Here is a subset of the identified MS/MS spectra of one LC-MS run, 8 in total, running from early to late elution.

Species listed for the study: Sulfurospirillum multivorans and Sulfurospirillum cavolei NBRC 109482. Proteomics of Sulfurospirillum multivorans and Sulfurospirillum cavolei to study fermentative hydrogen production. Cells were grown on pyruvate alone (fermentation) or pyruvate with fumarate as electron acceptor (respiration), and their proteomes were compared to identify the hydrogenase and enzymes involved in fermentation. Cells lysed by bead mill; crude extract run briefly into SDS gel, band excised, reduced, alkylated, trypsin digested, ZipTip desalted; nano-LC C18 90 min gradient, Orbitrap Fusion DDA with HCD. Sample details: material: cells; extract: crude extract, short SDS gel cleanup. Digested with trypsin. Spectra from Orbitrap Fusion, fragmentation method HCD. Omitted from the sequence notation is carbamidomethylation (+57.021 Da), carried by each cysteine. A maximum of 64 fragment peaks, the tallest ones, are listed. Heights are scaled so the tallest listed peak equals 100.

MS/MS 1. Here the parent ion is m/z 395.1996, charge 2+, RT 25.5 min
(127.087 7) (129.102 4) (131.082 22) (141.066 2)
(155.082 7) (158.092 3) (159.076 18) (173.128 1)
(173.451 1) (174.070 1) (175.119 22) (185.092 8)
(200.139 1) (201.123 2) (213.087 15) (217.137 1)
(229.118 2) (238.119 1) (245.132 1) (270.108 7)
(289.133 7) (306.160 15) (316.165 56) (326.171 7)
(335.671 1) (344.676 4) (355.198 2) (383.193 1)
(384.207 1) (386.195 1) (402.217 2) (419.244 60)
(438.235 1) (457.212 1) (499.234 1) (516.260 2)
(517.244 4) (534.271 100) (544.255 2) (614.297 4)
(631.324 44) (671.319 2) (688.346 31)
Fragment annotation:
175.119: y1 +R
306.160: y2 +M
419.244: y3 +L
534.271: y4 +D
631.324: y5 +P
316.165: y5(2+)
688.346: y6 +G
344.676: y6(2+)
159.076: b2 +TG
158.092: y1-NH3
289.133: y2-NH3
402.217: y3-NH3
516.260: y4-H2O
517.244: y4-NH3
614.297: y5-NH3
671.319: y6-NH3
335.671: y6-H2O(2+)
141.066: b2-H2O
238.119: b3-H2O
131.082: a2
386.195: precursor-H2O(2+)
127.087: internal GP-CO
155.082: internal GP
185.092: internal PD-CO
201.123: internal DL-CO
213.087: internal PD
217.137: internal LM-CO
229.118: internal DL
245.132: internal LM
270.108: internal GPD
326.171: internal PDL
383.193: internal GPDL
457.212: internal PDLM
What it could be:
#1 TGPDLMR [99%]
Modified residues: none; Calculated mass: 788.3851 Da; Precursor mass error: -0.5 ppm; Backbone bonds with an ion: 6 of 6

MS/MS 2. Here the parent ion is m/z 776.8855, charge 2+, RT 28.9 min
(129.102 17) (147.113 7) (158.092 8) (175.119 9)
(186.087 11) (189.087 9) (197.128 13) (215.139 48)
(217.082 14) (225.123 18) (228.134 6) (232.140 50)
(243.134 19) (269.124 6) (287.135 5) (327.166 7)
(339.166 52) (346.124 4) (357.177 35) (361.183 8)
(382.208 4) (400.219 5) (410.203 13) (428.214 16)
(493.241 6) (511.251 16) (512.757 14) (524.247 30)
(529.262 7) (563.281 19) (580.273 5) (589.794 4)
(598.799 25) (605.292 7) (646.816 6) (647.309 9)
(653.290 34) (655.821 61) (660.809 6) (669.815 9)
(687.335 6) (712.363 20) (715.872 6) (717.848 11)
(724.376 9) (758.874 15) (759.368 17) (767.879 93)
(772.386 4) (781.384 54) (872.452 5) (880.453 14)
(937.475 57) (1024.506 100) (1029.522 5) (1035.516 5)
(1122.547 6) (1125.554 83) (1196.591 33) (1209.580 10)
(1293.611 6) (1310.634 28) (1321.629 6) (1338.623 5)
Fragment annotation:
175.119: y1 +R
232.140: y2 +G
361.183: y3 +E
524.247: y4 +Y
653.290: y5 +E
781.384: y6 +K
880.453: y7 +V
937.475: y8 +G
1024.506: y9 +S
512.757: y9(2+)
1125.554: y10 +T
563.281: y10(2+)
1196.591: y11 +A
598.799: y11(2+)
1310.634: y12 +N
655.821: y12(2+)
712.363: y13(2+) +L
243.134: b2 +EL
357.177: b3 +N
428.214: b4 +A
529.262: b5 +T
772.386: b8 +SGV
1029.522: b10 +KE
1321.629: b12 +YE
158.092: y1-NH3
589.794: y11-H2O(2+)
1293.611: y12-NH3
646.816: y12-H2O(2+)
647.309: y12-NH3(2+)
225.123: b2-H2O
339.166: b3-H2O
410.203: b4-H2O
511.251: b5-H2O
215.139: a2
400.219: a4
767.879: precursor-H2O(2+)
186.087: internal NA
189.087: internal TS
228.134: internal LN
269.124: internal NAT-H2O
287.135: internal NAT
What it could be:
#1 ELNATSGVKEYEGR [99%]
Modified residues: none; Calculated mass: 1551.7529 Da; Precursor mass error: +2.3 ppm; Backbone bonds with an ion: 13 of 13

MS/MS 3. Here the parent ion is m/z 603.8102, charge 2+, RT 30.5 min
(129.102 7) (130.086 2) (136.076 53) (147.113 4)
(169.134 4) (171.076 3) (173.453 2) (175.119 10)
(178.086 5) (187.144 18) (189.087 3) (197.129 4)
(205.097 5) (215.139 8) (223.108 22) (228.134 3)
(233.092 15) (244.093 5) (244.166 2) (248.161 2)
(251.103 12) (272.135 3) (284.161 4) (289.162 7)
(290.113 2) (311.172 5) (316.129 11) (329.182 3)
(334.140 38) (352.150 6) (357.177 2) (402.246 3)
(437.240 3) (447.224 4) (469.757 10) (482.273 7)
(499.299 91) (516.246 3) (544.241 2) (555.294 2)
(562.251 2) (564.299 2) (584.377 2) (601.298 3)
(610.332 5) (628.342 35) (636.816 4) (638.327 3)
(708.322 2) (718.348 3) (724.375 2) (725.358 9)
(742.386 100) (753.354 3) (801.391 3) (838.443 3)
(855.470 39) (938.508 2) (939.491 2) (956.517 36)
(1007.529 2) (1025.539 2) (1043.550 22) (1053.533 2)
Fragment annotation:
175.119: y1 +R
289.162: y2 +N
402.246: y3 +I
499.299: y4 +P
628.342: y5 +E
742.386: y6 +N
855.470: y7 +L
956.517: y8 +T
1043.550: y9 +S
251.103: b2 +YS
352.150: b3 +T
708.322: b6 +LNE
272.135: y2-NH3
482.273: y4-NH3
610.332: y5-H2O
724.375: y6-H2O
725.358: y6-NH3
838.443: y7-NH3
938.508: y8-H2O
939.491: y8-NH3
469.757: y8-H2O(2+)
1025.539: y9-H2O
233.092: b2-H2O
334.140: b3-H2O
447.224: b4-H2O
562.251: b5-NH3
223.108: a2
171.076: internal ST-H2O
187.144: internal TL-CO
189.087: internal ST
197.129: internal TL-H2O
215.139: internal TL
228.134: internal LN
244.093: internal NE
311.172: internal TLN-H2O
329.182: internal TLN
357.177: internal LNE
136.076: imm. Y
What it could be:
#1 YSTLNEPINR [99%]
Modified residues: none; Calculated mass: 1205.6041 Da; Precursor mass error: +1.5 ppm; Backbone bonds with an ion: 9 of 9

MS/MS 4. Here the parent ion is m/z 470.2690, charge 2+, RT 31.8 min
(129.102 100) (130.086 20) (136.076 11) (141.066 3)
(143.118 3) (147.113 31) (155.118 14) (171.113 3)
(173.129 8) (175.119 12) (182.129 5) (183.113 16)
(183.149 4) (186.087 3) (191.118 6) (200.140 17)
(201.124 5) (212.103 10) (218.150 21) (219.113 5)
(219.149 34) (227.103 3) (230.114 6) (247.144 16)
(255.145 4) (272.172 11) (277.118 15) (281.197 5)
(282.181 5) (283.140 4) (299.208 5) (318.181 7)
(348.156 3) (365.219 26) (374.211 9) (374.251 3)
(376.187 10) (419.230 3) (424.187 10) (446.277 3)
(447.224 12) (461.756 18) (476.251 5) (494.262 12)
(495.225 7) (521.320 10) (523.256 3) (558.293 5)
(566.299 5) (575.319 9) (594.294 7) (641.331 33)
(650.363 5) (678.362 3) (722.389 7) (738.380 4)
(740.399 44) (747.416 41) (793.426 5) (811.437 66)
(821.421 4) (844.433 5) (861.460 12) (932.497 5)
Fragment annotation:
147.113: y1 +K
218.150: y2 +A
365.219: y3 +F
494.262: y4 +E
641.331: y5 +F
740.399: y6 +V
811.437: y7 +A
200.140: b2 +KA
299.208: b3 +V
446.277: b4 +F
575.319: b5 +E
722.389: b6 +F
793.426: b7 +A
129.102: y1-H2O
130.086: y1-NH3
201.124: y2-NH3
476.251: y4-H2O
182.129: b2-H2O
183.113: b2-NH3
281.197: b3-H2O
282.181: b3-NH3
558.293: b5-NH3
461.756: precursor-NH3(2+)
143.118: internal AV-CO
171.113: internal AV
191.118: internal FA-CO
219.113: internal FA
219.149: internal VF-CO
247.144: internal VF
277.118: internal FE
318.181: internal AVF
348.156: internal EFA
376.187: internal VFE
424.187: internal FEF
447.224: internal AVFE
495.225: internal FEFA
523.256: internal VFEF
What it could be:
#1 KAVFEFAK [99%]
Modified residues: none; Calculated mass: 938.5226 Da; Precursor mass error: +1.0 ppm; Backbone bonds with an ion: 7 of 7

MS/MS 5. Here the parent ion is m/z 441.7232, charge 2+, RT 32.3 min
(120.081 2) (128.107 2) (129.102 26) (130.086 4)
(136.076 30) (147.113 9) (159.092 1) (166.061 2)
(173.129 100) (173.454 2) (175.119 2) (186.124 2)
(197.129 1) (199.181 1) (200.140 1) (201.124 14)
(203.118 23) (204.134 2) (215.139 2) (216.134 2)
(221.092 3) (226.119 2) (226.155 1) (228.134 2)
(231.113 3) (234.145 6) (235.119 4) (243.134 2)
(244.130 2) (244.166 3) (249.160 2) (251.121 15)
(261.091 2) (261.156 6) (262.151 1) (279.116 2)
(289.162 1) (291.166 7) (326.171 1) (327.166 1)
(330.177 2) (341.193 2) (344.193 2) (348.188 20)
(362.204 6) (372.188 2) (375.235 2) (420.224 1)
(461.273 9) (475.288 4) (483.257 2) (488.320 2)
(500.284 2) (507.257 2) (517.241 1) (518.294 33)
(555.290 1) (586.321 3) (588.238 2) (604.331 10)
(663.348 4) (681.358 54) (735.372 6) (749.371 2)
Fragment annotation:
147.113: y1 +K
261.156: y2 +N
362.204: y3 +T
475.288: y4 +L
604.331: y5 +E
735.372: y6 +M
279.116: b2 +FM
129.102: y1-H2O
130.086: y1-NH3
244.130: y2-NH3
344.193: y3-H2O
586.321: y5-H2O
251.121: a2
120.081: imm. F
What it could be:
#1 FMELTNK [99%]
Modified residues: none; Calculated mass: 881.4317 Da; Precursor mass error: +0.2 ppm; Backbone bonds with an ion: 6 of 6
Looks chimeric with: SLYGLGGSK [z=2] - b2 201.124, y2 234.145, y3 291.166, y4 348.188, y5 461.273, y6 518.294, y7 681.358

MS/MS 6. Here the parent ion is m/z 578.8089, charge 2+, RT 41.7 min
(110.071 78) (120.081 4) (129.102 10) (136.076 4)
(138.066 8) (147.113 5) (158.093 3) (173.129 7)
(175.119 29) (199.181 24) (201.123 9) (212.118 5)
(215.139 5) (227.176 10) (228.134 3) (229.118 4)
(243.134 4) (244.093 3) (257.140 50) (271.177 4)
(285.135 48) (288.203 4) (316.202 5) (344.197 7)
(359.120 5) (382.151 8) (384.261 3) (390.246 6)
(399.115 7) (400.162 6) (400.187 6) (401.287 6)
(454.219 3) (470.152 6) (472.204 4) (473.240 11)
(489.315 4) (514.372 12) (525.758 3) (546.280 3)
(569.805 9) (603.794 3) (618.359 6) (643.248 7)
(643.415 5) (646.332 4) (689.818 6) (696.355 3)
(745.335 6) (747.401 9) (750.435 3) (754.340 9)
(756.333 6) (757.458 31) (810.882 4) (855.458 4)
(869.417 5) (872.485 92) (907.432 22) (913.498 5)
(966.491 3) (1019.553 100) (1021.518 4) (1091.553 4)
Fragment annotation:
175.119: y1 +R
288.203: y2 +L
401.287: y3 +L
514.372: y4 +I
643.415: y5 +E
757.458: y6 +N
872.485: y7 +D
1019.553: y8 +F
285.135: b2 +HF
400.162: b3 +D
643.248: b5 +NE
756.333: b6 +I
869.417: b7 +L
158.093: y1-NH3
271.177: y2-NH3
384.261: y3-NH3
855.458: y7-NH3
382.151: b3-H2O
257.140: a2
569.805: precursor-H2O(2+)
199.181: internal IL-CO
215.139: internal EI-CO
227.176: internal IL
243.134: internal EI
244.093: internal NE
359.120: internal DNE
472.204: internal DNEI
110.071: imm. H
120.081: imm. F
What it could be:
#1 HFDNEILLR [99%]
Modified residues: none; Calculated mass: 1155.6037 Da; Precursor mass error: -0.4 ppm; Backbone bonds with an ion: 8 of 8

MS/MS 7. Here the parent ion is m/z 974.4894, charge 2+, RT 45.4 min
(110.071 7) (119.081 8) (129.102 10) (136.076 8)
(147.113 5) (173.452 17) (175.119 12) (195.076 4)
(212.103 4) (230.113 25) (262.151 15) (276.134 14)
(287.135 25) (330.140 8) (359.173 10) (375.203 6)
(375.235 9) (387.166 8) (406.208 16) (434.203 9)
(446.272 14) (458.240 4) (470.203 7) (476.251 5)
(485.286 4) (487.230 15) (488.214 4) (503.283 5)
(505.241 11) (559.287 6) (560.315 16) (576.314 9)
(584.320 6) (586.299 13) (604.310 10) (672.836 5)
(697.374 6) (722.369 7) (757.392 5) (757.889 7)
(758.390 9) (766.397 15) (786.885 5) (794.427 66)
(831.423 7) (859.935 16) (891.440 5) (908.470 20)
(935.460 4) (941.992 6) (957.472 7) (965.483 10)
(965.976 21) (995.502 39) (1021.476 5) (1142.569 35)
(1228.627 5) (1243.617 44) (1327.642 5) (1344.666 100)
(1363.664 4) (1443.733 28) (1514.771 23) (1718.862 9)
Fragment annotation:
175.119: y1 +R
262.151: y2 +S
375.235: y3 +I
446.272: y4 +A
560.315: y5 +N
697.374: y6 +H
794.427: y7 +P
908.470: y8 +N
995.502: y9 +S
1142.569: y10 +F
1243.617: y11 +T
1344.666: y12 +T
672.836: y12(2+)
1443.733: y13 +V
722.369: y13(2+)
1514.771: y14 +A
757.889: y14(2+)
831.423: y15(2+) +F
1718.862: y16 +G
859.935: y16(2+)
230.113: b2 +TQ
287.135: b3 +G
434.203: b4 +F
505.241: b5 +A
604.310: b6 +V
891.440: y8-NH3
1327.642: y12-NH3
212.103: b2-H2O
487.230: b5-H2O
488.214: b5-NH3
586.299: b6-H2O
935.460: b9-H2O
406.208: a4
576.314: a6
965.483: precursor-H2O(2+)
965.976: precursor-NH3(2+)
276.134: internal GFA
375.203: internal GFAV
110.071: imm. H
758.390: y14(2+) M+1
What it could be:
#1 TQGFAVTTFSNPHNAISR [99%]
Modified residues: none; Calculated mass: 1946.9599 Da; Precursor mass error: +2.2 ppm; Backbone bonds with an ion: 16 of 17

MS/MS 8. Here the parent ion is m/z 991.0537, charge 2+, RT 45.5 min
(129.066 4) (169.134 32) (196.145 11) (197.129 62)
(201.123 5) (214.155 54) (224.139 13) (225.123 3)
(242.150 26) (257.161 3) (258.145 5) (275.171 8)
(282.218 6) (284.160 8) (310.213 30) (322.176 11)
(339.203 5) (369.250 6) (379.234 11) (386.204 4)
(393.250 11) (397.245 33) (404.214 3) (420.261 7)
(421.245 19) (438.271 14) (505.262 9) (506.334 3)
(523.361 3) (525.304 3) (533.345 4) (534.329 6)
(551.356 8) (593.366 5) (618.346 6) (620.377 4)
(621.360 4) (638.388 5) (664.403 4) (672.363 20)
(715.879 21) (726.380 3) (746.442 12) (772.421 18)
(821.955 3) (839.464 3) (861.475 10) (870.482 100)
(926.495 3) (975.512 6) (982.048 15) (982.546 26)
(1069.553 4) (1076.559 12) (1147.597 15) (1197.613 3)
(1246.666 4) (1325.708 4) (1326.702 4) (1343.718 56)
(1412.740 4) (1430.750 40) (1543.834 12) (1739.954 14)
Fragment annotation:
275.171: y2 +QK
404.214: y3 +E
505.262: y4 +T
618.346: y5 +L
746.442: y6 +K
861.475: y7 +D
975.512: y8 +N
1076.559: y9 +T
1147.597: y10 +A
1246.666: y11 +V
1343.718: y12 +P
672.363: y12(2+)
1430.750: y13 +S
715.879: y13(2+)
1543.834: y14 +I
772.421: y14(2+)
821.955: y15(2+) +V
1739.954: y16 +P
870.482: y16(2+)
242.150: b2 +QI
339.203: b3 +P
438.271: b4 +V
551.356: b5 +I
638.388: b6 +S
257.161: y2-H2O
258.145: y2-NH3
386.204: y3-H2O
1325.708: y12-H2O
1326.702: y12-NH3
1412.740: y13-H2O
224.139: b2-H2O
225.123: b2-NH3
322.176: b3-NH3
420.261: b4-H2O
421.245: b4-NH3
533.345: b5-H2O
534.329: b5-NH3
620.377: b6-H2O
621.360: b6-NH3
214.155: a2
523.361: a5
982.048: precursor-H2O(2+)
982.546: precursor-NH3(2+)
169.134: internal PV-CO
197.129: internal PV
201.123: internal IS
284.160: internal SPV
310.213: internal IPV
397.245: internal PVIS
593.366: internal PVISPV
What it could be:
#1 QIPVISPVATNDKLTEQK [99%]
Modified residues: none; Calculated mass: 1980.0892 Da; Precursor mass error: +1.9 ppm; Backbone bonds with an ion: 15 of 17